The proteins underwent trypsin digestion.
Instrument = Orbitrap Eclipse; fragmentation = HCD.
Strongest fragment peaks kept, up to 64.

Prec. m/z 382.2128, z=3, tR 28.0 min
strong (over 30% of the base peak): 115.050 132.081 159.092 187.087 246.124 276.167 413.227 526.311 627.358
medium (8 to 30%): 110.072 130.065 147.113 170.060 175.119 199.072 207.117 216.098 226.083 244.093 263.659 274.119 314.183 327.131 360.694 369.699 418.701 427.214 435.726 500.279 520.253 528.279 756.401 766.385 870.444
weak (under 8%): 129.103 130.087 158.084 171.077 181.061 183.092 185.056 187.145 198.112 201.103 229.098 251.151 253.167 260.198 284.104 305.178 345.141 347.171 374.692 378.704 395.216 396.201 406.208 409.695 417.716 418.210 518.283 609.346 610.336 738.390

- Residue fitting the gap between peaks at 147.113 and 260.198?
  The residue mass of leucine or isoleucine (L/I) is 113.084, which matches the gap of 113.085.

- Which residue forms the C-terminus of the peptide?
  Lysine [K].

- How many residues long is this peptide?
  Number of residues: 9.

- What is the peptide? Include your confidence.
  1) LREEVEELK | 99%

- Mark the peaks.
  147.113: y1
260.198: y2
518.283: y4
528.279: b4
129.103: y1-H2O
130.087: y1-NH3
253.167: b2-NH3
Likely co-fragmented peptide: SWNETLHTR, 3+, precursor 381.86. Ions: y1 175.119, b2 274.119, y2 276.167, y3 413.227, y4 526.311, y5 627.358, y6 756.401, y7 870.444